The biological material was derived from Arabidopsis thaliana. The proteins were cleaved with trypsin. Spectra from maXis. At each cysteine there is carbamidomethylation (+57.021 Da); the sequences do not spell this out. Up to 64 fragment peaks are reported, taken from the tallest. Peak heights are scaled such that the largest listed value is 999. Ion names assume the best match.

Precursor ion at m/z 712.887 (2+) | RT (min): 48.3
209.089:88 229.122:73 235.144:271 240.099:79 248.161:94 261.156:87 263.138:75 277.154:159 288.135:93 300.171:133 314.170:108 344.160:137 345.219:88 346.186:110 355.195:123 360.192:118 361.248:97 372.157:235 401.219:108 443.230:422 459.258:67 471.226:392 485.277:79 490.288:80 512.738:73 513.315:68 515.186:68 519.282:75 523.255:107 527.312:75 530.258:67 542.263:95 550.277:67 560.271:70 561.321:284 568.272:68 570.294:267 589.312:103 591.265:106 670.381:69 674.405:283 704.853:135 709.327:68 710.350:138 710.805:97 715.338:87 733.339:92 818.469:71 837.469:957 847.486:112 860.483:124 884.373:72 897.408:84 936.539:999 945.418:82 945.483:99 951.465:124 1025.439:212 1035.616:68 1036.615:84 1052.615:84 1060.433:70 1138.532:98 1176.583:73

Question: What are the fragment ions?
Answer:
361.248	y3
490.288	y4
561.321	y5
674.405	y6
837.469	y7
936.539	y8
1035.616	y9
209.089	b2-H2O
372.157	b3-H2O
471.226	b4-H2O
570.294	b5-H2O
235.144	internal YV-CO
263.138	internal YV
277.154	internal YI
314.170	internal IAE
360.192	internal PYV
459.258	internal PYVV
1036.615	y9 13C

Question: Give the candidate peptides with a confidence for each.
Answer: EPYVVYIAETLK
Match confidence: 0.99

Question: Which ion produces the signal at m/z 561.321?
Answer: m/z 561.321, ion y5, the last 5 residues (AETLK), charge 1+.